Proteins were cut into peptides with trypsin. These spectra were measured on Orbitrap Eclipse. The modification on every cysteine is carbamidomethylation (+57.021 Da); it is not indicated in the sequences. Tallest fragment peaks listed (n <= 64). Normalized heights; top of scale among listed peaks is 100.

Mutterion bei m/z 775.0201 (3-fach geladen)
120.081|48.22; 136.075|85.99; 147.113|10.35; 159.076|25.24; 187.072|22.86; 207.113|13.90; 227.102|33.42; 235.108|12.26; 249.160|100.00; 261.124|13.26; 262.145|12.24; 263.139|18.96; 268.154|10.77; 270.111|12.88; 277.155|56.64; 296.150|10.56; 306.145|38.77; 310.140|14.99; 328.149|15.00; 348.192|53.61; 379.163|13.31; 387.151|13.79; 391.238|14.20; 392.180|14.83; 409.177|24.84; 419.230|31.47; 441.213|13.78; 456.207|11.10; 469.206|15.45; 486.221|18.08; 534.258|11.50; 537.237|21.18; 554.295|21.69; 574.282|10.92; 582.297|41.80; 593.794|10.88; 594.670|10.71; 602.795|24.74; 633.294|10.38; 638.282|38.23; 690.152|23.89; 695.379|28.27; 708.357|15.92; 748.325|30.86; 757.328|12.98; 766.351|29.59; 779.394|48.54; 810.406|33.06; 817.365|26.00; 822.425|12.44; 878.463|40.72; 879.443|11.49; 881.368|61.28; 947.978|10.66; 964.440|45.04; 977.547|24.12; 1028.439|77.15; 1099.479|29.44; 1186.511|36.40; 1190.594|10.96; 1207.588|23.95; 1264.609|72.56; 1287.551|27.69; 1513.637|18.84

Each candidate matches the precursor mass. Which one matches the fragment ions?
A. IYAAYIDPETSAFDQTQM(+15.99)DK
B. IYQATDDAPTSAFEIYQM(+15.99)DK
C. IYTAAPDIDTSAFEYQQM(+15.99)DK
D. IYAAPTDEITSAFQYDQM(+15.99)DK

Option A. Matched b and y ion counts: 19 for A, 5 for B, 5 for C and 7 for D.

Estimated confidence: 99%
Peak identities:
a2: 249.160
immonium Y: 136.075
y8: 1028.439
y7: 881.368
b2: 277.155
b3: 348.192
immonium F: 120.081
y8-CH4SO: 964.440
b5: 582.297
internal YAA: 306.145
y5: 638.282
y10: 1186.511
internal PE: 227.102
b7: 810.406
b4: 419.230
y6-H2O: 748.325
y6: 766.351
y9: 1099.479
b6: 695.379
y11: 1287.551
internal SA: 159.076
y3: 409.177
a5: 554.295
y4: 537.237
y13: 1513.637
internal PETSA: 486.221
internal YAAY: 469.206
internal PET: 328.149
internal PET-H2O: 310.140
internal YID: 392.180
a4: 391.238
internal YA-CO: 207.113
y13++: 757.328
internal YA: 235.108
y2: 262.145
y5-CH4SO: 574.282
internal PETSAF: 633.294
y1: 147.113